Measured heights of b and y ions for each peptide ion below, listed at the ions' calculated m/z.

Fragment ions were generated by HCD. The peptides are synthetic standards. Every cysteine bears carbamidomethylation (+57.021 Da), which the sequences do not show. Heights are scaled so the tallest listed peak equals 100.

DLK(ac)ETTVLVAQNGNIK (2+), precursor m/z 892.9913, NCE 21
• 147.113 : 7 = y1
• 399.224 : 28 = b3
• 431.261 : 7 = y4
• 528.266 : 9 = b4
• 545.304 : 22 = y5
• 629.314 : 8 = b5
• 673.363 : 26 = y6
• 744.400 : 100 = y7
• 778.936 : 24 = y14^2+
• 829.430 : 23 = b7
• 843.468 : 58 = y8
• 942.514 : 26 = b8
• 956.552 : 87 = y9
• 1041.583 : 33 = b9
• 1055.621 : 30 = y10
• 1112.620 : 8 = b10
• 1156.668 : 19 = y11
• 1257.716 : 28 = y12
• 1386.759 : 19 = y13

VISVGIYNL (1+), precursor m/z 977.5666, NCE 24
• 213.160 : 3 = b2
• 246.145 : 13 = y2
• 300.192 : 5 = b3
• 399.260 : 4 = b4
• 409.208 : 41 = y3
• 456.282 : 80 = b5
• 522.292 : 14 = y4
• 569.366 : 100 = b6
• 579.314 : 58 = y5
• 678.382 : 76 = y6
• 732.429 : 57 = b7
• 765.414 : 96 = y7
• 846.472 : 49 = b8
• 878.498 : 4 = y8

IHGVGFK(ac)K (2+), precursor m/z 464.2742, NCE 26
• 147.113 : 5 = y1
• 251.150 : 40 = b2
• 308.172 : 5 = b3
• 317.218 : 6 = y2
• 407.240 : 3 = b4
• 407.732 : 100 = y7^2+
• 521.308 : 10 = y4
• 611.330 : 2 = b6
• 620.377 : 5 = y5
• 677.398 : 77 = y6
• 781.436 : 4 = b7
• 814.457 : 4 = y7

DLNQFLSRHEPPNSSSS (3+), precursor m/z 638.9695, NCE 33
• 106.050 : 88 = y1
• 193.082 : 100 = y2
• 229.118 : 41 = b2
• 343.161 : 11 = b3
• 367.146 : 3 = y4
• 471.220 : 11 = b4
• 556.286 : 8 = b9^2+
• 618.288 : 10 = b5
• 620.807 : 35 = b10^2+
• 669.333 : 75 = b11^2+
• 675.294 : 19 = y7
• 717.860 : 9 = b12^2+
• 731.372 : 8 = b6
• 774.881 : 78 = b13^2+
• 786.874 : 6 = y14^2+
• 818.404 : 39 = b7
• 843.895 : 47 = y15^2+
• 861.913 : 13 = b15^2+
• 905.429 : 11 = b16^2+
• 974.505 : 9 = b8
• 1111.564 : 13 = b9
• 1240.607 : 77 = b10

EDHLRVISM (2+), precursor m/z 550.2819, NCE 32
• 150.058 : 81 = y1
• 237.090 : 100 = y2
• 326.164 : 43 = b5^2+
• 350.174 : 4 = y3
• 375.698 : 47 = b6^2+
• 382.136 : 35 = b3
• 428.247 : 86 = y7^2+
• 432.240 : 28 = b7^2+
• 475.756 : 29 = b8^2+
• 485.761 : 19 = y8^2+
• 495.220 : 4 = b4
• 605.344 : 58 = y5
• 651.321 : 32 = b5
• 718.428 : 90 = y6
• 750.389 : 56 = b6
• 855.487 : 26 = y7
• 863.473 : 36 = b7
• 950.505 : 13 = b8
• 970.514 : 7 = y8

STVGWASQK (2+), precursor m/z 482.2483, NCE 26
• 147.113 : 6 = y1
• 189.087 : 28 = b2
• 275.171 : 2 = y2
• 288.155 : 1 = b3
• 310.164 : 2 = y5^2+
• 345.177 : 4 = b4
• 362.203 : 9 = y3
• 388.208 : 16 = y7^2+
• 433.241 : 17 = y4
• 438.732 : 2 = y8^2+
• 531.256 : 1 = b5
• 602.293 : 1 = b6
• 619.320 : 18 = y5
• 676.341 : 100 = y6
• 775.410 : 65 = y7
• 876.457 : 2 = y8

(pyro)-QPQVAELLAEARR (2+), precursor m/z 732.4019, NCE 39
• 175.119 : 25 = y1
• 209.092 : 9 = b2
• 337.151 : 100 = b3
• 358.214 : 2 = y6^2+
• 402.257 : 8 = y3
• 414.756 : 10 = y7^2+
• 436.219 : 28 = b4
• 479.277 : 3 = y8^2+
• 507.256 : 17 = b5
• 514.796 : 4 = y9^2+
• 531.300 : 2 = y4
• 564.330 : 3 = y10^2+
• 602.337 : 5 = y5
• 628.359 : 2 = y11^2+
• 636.299 : 8 = b6
• 715.421 : 5 = y6
• 749.383 : 2 = b7
• 828.505 : 4 = y7
• 957.548 : 4 = y8
• 1028.585 : 5 = y9
• 1127.653 : 1 = y10
• 1289.685 : 2 = b12

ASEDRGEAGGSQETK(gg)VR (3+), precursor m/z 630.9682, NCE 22
• 159.076 : 7 = b2
• 175.119 : 27 = y1
• 274.187 : 29 = y2
• 309.190 : 8 = y4^2+
• 373.711 : 9 = y5^2+
• 403.146 : 6 = b4
• 408.678 : 4 = b8^2+
• 437.741 : 26 = y6^2+
• 465.699 : 8 = b10^2+
• 481.257 : 25 = y7^2+
• 509.215 : 30 = b11^2+
• 509.767 : 15 = y8^2+
• 516.325 : 29 = y3
• 538.278 : 19 = y9^2+
• 559.247 : 10 = b5
• 573.245 : 49 = b12^2+
• 573.797 : 13 = y10^2+
• 617.373 : 100 = y4
• 637.766 : 78 = b13^2+
• 688.290 : 17 = b14^2+
• 744.879 : 11 = y13^2+
• 745.311 : 26 = b7
• 746.416 : 94 = y5
• 802.393 : 11 = y14^2+
• 809.359 : 33 = b15^2+
• 816.348 : 31 = b8
• 858.893 : 40 = b16^2+
• 866.914 : 19 = y15^2+
• 873.370 : 21 = b9
• 874.474 : 31 = y6
• 910.430 : 5 = y16^2+
• 930.391 : 38 = b10
• 961.506 : 7 = y7
• 1017.423 : 33 = b11
• 1145.482 : 8 = b12

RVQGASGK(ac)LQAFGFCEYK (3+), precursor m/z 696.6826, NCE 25
• 147.113 : 12 = y1
• 310.176 : 9 = y2
• 384.235 : 4 = b3
• 413.730 : 65 = b8^2+
• 439.219 : 3 = y3
• 470.272 : 37 = b9^2+
• 475.707 : 11 = y7^2+
• 511.226 : 3 = y8^2+
• 512.294 : 11 = b5
• 534.301 : 34 = b10^2+
• 569.820 : 88 = b11^2+
• 575.255 : 7 = y9^2+
• 599.249 : 14 = y4
• 631.797 : 8 = y10^2+
• 643.354 : 9 = b12^2+
• 656.347 : 8 = b7
• 671.865 : 3 = b13^2+
• 746.318 : 16 = y5
• 803.339 : 74 = y6
• 826.453 : 100 = b8
• 939.537 : 48 = b9
• 950.408 : 89 = y7
• 1021.445 : 75 = y8
• 1067.596 : 9 = b10
• 1138.633 : 11 = b11
• 1149.503 : 35 = y9

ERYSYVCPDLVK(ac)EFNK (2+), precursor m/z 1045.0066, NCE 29
• 147.113 : 10 = y1
• 261.156 : 61 = y2
• 286.151 : 17 = b2
• 408.224 : 62 = y3
• 537.267 : 49 = y4
• 642.290 : 16 = b10^2+
• 699.310 : 7 = b5
• 707.372 : 65 = y5
• 776.877 : 17 = b12^2+
• 798.378 : 63 = b6
• 806.441 : 27 = y6
• 841.398 : 7 = b13^2+
• 919.525 : 29 = y7
• 958.409 : 81 = b7
• 980.485 : 28 = y15^2+
• 1131.604 : 46 = y9
• 1170.488 : 100 = b9
• 1283.573 : 35 = b10
• 1291.635 : 22 = y10
• 1382.641 : 81 = b11
• 1390.703 : 7 = y11
• 1552.746 : 45 = b12
• 1553.767 : 20 = y12
• 1681.789 : 44 = b13
• 1828.857 : 9 = b14

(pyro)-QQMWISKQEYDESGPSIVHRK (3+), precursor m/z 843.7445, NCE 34
• 147.113 : 18 = y1
• 220.640 : 3 = y3^2+
• 240.098 : 71 = b2
• 270.174 : 3 = y4^2+
• 303.214 : 28 = y2
• 326.716 : 3 = y5^2+
• 370.232 : 4 = y6^2+
• 371.138 : 78 = b3
• 418.759 : 34 = y7^2+
• 440.273 : 50 = y3
• 447.269 : 28 = y8^2+
• 490.785 : 19 = y9^2+
• 539.341 : 64 = y4
• 555.307 : 4 = y10^2+
• 557.218 : 100 = b4
• 652.425 : 23 = y5
• 670.302 : 16 = b5
• 694.352 : 6 = y12^2+
• 739.457 : 34 = y6
• 757.334 : 7 = b6
• 822.902 : 6 = y14^2+
• 836.510 : 60 = y7
• 886.950 : 12 = y15^2+
• 893.532 : 48 = y8
• 930.466 : 26 = y16^2+
• 980.564 : 45 = y9
• 987.008 : 14 = y17^2+
• 1013.487 : 8 = b8
• 1080.048 : 7 = y18^2+
• 1109.606 : 28 = y10
• 1142.530 : 13 = b9
• 1224.633 : 21 = y11
• 1387.696 : 14 = y12
• 1420.620 : 5 = b11
• 1516.739 : 10 = y13
• 1644.798 : 6 = y14

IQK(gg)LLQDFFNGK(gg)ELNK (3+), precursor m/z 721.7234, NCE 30
• 147.113 : 20 = y1
• 242.150 : 58 = b2
• 261.156 : 38 = y2
• 355.732 : 6 = b5^2+
• 373.214 : 3 = y5^2+
• 374.240 : 23 = y3
• 401.725 : 10 = y6^2+
• 419.761 : 4 = b6^2+
• 458.746 : 13 = y7^2+
• 477.274 : 25 = b7^2+
• 484.288 : 42 = b3
• 503.282 : 27 = y4
• 532.280 : 20 = y8^2+
• 550.809 : 8 = b8^2+
• 597.372 : 32 = b4
• 605.814 : 11 = y9^2+
• 663.328 : 6 = y10^2+
• 727.357 : 7 = y11^2+
• 745.420 : 17 = y5
• 783.899 : 15 = y12^2+
• 802.442 : 73 = y6
• 838.515 : 8 = b6
• 840.441 : 27 = y13^2+
• 895.465 : 5 = b13^2+
• 916.485 : 100 = y7
• 961.510 : 56 = y14^2+
• 1009.029 : 8 = b15^2+
• 1025.539 : 7 = y15^2+
• 1063.553 : 64 = y8
• 1100.610 : 19 = b8
• 1210.621 : 16 = y9
• 1247.678 : 3 = b9
• 1325.648 : 19 = y10
• 1453.707 : 7 = y11
• 1566.791 : 5 = y12

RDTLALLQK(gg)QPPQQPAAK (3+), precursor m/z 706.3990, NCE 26
• 147.113 : 3 = y1
• 218.150 : 1 = y2
• 370.208 : 2 = y7^2+
• 386.240 : 10 = y4
• 392.240 : 2 = b7^2+
• 418.735 : 23 = y8^2+
• 486.267 : 4 = b4
• 557.304 : 10 = b5
• 577.338 : 8 = b9^2+
• 603.833 : 5 = y10^2+
• 641.367 : 14 = b10^2+
• 667.862 : 2 = y11^2+
• 670.388 : 26 = b6
• 689.894 : 3 = b11^2+
• 724.404 : 2 = y12^2+
• 739.410 : 11 = y7
• 783.472 : 30 = b7
• 836.462 : 100 = y8
• 866.479 : 7 = b14^2+
• 911.531 : 30 = b8
• 964.521 : 7 = y9
• 986.042 : 2 = b17^2+
• 1153.669 : 4 = b9
• 1206.659 : 4 = y10
• 1281.727 : 15 = b10